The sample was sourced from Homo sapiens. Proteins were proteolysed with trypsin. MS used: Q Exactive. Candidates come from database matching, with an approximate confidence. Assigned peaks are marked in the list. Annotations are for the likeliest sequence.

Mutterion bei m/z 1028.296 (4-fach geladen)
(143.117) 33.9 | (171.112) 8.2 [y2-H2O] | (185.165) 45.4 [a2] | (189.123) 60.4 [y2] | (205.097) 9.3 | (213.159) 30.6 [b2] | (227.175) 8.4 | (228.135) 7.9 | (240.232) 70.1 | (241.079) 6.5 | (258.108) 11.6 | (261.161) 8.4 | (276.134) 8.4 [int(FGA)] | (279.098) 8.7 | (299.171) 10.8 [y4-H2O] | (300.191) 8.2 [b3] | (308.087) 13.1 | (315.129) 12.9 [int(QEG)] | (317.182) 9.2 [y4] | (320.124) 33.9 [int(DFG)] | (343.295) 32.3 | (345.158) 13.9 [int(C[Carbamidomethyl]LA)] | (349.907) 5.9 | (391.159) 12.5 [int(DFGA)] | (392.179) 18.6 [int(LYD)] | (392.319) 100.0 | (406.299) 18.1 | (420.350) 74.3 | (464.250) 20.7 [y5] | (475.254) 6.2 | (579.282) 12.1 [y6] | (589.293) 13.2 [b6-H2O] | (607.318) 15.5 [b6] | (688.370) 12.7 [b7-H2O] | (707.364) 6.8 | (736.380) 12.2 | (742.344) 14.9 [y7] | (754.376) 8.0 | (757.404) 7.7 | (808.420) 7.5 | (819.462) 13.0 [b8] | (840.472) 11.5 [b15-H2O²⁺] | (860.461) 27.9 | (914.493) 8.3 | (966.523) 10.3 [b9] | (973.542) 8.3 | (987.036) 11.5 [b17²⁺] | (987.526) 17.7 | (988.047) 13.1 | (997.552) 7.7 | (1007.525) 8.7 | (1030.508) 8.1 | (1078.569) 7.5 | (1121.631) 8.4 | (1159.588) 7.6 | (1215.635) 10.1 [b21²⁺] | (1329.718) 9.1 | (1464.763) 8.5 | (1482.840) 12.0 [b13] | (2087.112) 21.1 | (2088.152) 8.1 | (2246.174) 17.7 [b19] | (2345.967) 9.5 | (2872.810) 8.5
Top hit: LVSYSGVLFFLKQQSQFLC[Carbamidomethyl]LAVQEGSLVLLYDFGAGL, fairly confident
Molecular formula: C194H297N43O53S; Calculated monoisotopic mass: 4109.1588 Da; Share of listed intensity explained: 41%; Bond coverage: 14 of 36; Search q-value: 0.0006; Source protein: Laminin subunit alpha-5 (LAMA5, O15230); Species: Homo sapiens